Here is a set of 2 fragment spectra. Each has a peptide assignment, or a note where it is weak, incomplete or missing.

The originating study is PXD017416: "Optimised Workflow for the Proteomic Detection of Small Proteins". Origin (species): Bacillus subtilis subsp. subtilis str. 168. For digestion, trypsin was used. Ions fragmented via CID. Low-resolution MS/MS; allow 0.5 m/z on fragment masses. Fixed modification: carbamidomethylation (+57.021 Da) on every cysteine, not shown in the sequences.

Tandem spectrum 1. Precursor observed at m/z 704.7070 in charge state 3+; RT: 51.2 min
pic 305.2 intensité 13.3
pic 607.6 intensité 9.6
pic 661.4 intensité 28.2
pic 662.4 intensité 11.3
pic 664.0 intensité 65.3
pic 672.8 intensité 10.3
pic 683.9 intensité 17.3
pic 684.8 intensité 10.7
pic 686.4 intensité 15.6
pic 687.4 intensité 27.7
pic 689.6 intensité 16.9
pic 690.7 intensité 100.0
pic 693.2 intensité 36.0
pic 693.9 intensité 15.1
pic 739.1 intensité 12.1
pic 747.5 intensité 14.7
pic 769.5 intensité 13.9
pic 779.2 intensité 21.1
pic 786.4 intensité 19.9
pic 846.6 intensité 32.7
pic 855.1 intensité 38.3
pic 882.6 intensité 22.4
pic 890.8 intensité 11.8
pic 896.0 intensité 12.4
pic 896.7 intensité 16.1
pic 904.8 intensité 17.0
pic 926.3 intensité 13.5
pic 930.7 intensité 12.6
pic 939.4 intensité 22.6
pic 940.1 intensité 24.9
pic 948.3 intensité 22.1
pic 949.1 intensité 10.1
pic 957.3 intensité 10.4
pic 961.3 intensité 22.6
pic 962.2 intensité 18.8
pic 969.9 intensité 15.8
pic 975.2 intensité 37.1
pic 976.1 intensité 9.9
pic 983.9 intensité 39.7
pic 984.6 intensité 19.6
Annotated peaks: {"y3 +SAK": 305.2, "y8": 846.6, "y11^2 +PRN": 607.6, "y12^2 +L": 664.0, "y14^2 +TE": 779.2, "y17^2 +LNE": 957.3, "b6": 786.4, "b12^2": 747.5, "b14^2 +SQ": 855.1, "b15^2 +V": 904.8, "b17^2 +SA": 983.9, "b16^2 or y17-H2O^2": 948.3}
Likeliest peptide: (carb)-RLNETELPRNQVSQVSAK
Confidence: likely, 80%

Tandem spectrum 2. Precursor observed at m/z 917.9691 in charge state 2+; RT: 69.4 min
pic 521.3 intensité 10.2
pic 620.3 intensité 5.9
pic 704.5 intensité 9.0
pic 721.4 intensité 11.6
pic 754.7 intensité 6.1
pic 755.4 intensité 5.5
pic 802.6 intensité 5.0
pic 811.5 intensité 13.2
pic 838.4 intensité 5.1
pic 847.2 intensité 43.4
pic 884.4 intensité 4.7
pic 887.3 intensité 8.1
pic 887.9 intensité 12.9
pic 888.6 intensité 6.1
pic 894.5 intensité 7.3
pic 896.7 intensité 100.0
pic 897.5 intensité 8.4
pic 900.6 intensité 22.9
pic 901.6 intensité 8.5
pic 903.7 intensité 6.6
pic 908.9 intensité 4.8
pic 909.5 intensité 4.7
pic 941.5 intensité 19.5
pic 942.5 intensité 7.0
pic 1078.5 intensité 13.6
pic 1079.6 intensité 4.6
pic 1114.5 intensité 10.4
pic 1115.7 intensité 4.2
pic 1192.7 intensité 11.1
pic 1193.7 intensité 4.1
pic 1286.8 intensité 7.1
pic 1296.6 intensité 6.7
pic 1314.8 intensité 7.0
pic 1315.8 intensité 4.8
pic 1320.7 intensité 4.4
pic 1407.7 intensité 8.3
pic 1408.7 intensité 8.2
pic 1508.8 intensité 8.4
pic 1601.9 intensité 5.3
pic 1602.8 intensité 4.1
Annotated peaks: {"y5": 521.3, "y6 +V": 620.3, "y7 +T": 721.4, "y8 +Y": 884.4, "y9 +G": 941.5, "y10 +H": 1078.5, "y11 +N": 1192.7, "y12 +Q": 1320.7, "y13 +S": 1407.7, "y13^2": 704.5, "y14 +T": 1508.8, "y14^2": 755.4, "y15^2 +L": 811.5, "y16^2 +A": 847.2, "b8": 894.5, "b10 +GY": 1114.5, "b12 +TV": 1314.8, "b15 +SSI": 1601.9, "b12-H2O": 1296.6, "precursor-H2O^2": 908.9, "y9 iso1": 942.5, "y10 iso1": 1079.6, "b10 iso1": 1115.7, "y11 iso1": 1193.7, "b12 iso1": 1315.8, "y13 iso1": 1408.7, "b15 iso1": 1602.8}
Likeliest peptide: (carb)-VALTSQNHGYTVSSISK
Confidence: probable, 85%
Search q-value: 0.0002
Source protein: Carbamoyl phosphate synthase pyrimidine-specific small chain (pyrAA, P25993)
Species: Bacillus subtilis
Order not shown by the fragments: S13-I15, S16-K17